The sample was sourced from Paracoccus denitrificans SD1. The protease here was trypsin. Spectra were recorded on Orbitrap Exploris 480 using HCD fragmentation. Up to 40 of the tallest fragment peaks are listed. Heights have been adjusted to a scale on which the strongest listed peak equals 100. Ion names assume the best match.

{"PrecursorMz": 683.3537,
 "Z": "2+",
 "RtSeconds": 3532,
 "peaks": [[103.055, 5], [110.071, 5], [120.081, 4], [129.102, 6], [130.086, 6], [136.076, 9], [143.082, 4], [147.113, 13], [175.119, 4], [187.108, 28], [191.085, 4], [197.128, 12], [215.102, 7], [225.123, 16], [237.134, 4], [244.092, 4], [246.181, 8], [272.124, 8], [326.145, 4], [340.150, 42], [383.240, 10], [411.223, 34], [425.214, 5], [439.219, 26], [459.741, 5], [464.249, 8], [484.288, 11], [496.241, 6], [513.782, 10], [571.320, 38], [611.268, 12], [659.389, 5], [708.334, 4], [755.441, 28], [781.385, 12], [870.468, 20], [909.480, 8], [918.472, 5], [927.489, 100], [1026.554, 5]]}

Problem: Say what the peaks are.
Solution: 147.11 = y1 +K; 246.18 = y2 +V; 383.24 = y3 +H; 484.29 = y4 +T; 571.32 = y5 +S; 755.44 = y7 +AL; 870.47 = y8 +D; 927.49 = y9 +G; 464.25 = y9^2; 1026.55 = y10 +V; 513.78 = y10^2; 225.12 = b2 +(pyro)-QI; 340.15 = b3 +D; 439.22 = b4 +V; 496.24 = b5 +G; 611.27 = b6 +D; 129.10 = y1-H2O; 130.09 = y1-NH3; 909.48 = y9-H2O; 197.13 = a2; 411.22 = a4; 187.11 = int. DV-CO; 215.10 = int. DV; 237.13 = int. HV; 244.09 = int. GDA; 272.12 = int. DVG; 326.15 = int. STH; 425.21 = int. STHV; 110.07 = immonium H

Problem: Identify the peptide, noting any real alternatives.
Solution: (pyro)-QIDVGDALSTHVK
Assignment confidence: 99%
Not ruled out: none found

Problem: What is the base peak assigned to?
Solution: That peak, m/z 927.489, is y9: the last 9 residues (GDALSTHVK), charge 1+.

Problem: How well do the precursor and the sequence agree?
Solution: The calculated value is m/z 683.3541, and the resulting error is -0.5 ppm.

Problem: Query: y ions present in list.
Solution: y1, y2, y3, y4, y5, y7, y8, y9 and y10.

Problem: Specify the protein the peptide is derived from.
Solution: Ribosome hibernation promoting factor (hpf, A1B597), residues 9 to 21.